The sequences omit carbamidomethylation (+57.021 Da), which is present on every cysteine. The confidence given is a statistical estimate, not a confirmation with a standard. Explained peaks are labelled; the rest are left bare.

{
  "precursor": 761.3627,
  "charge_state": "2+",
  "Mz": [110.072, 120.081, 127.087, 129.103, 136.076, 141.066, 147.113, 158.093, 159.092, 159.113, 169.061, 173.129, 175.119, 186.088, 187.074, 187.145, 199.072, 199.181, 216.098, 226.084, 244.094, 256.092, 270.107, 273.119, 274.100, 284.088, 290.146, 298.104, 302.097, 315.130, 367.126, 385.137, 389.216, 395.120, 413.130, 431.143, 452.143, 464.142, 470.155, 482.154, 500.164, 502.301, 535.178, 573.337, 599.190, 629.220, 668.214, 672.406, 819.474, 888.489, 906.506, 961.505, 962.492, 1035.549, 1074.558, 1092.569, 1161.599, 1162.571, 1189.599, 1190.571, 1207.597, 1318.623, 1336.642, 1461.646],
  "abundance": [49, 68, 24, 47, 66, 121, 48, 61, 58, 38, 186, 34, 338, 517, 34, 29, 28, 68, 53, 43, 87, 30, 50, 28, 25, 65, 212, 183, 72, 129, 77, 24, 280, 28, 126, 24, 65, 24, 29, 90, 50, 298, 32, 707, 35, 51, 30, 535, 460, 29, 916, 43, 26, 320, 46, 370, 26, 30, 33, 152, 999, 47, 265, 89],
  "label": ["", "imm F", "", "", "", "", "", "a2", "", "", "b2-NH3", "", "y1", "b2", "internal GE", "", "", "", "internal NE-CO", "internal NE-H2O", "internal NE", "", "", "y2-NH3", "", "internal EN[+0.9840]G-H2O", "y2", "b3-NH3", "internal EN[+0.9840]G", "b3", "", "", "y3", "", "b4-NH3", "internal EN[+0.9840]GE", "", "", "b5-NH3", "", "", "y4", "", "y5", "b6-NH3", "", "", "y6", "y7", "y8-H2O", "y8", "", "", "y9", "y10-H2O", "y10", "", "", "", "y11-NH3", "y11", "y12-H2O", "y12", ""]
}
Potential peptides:
  ANEN[+0.9840]GESFVALVDR: firm, 99%
Mods: deamidation on N4
Formula: C64H100N18O25
Precursor error: +0.1 ppm
Share of listed intensity explained: 84%
Order taken from the database: A1-N2

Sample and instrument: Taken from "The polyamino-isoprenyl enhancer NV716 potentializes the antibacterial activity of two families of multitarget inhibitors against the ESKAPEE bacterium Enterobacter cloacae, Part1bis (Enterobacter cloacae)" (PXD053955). This one is from Enterobacter cloacae. Sample details: strain: ATCC 23355; material: cell lysate; extract: streptavidin enrichment of click-labelled proteins. The digestion used trypsin. Which instrument? Q Exactive Plus. These are deconvoluted peaks, so an ion of higher charge, the precursor included, can appear at its 1+ m/z.